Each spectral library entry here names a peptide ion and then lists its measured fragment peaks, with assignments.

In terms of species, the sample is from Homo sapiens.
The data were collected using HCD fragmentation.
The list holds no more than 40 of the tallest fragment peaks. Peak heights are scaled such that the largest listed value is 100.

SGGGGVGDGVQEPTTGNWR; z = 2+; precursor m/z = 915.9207
175.1186; 9 y1
232.1106; 10
298.1145; 19 b5-H2O
316.1245; 18 b5
361.1964; 8 y2
370.1710; 11
385.1521; 12
387.1984; 28 a6
397.1818; 15 b6-H2O
402.1819; 12
415.1910; 14 b6
416.2097; 9
454.2025; 8 b7-H2O
480.2369; 8
484.2207; 12
501.2488; 15
532.2629; 14 y4
587.2433; 8 b8
600.3182; 9
611.2783; 12
626.2526; 9 b9-H2O
633.3091; 8 y5
687.3820; 7
710.3448; 11
725.3171; 11 b10-H2O
767.3496; 12
831.4091; 100 y7
898.4172; 10
960.4501; 31 y8
1000.4466; 15
1071.4833; 13 y9-NH3
1088.5081; 47 y9
1187.5804; 8 y10
1188.5789; 8 y10 isotope
1244.6001; 27 y11
1245.6027; 29 y11 isotope
1359.6278; 9 y12
1360.6306; 12 y12 isotope
1416.6495; 42 y13
1417.6477; 58 y13 isotope
Reliability: near certain, 99%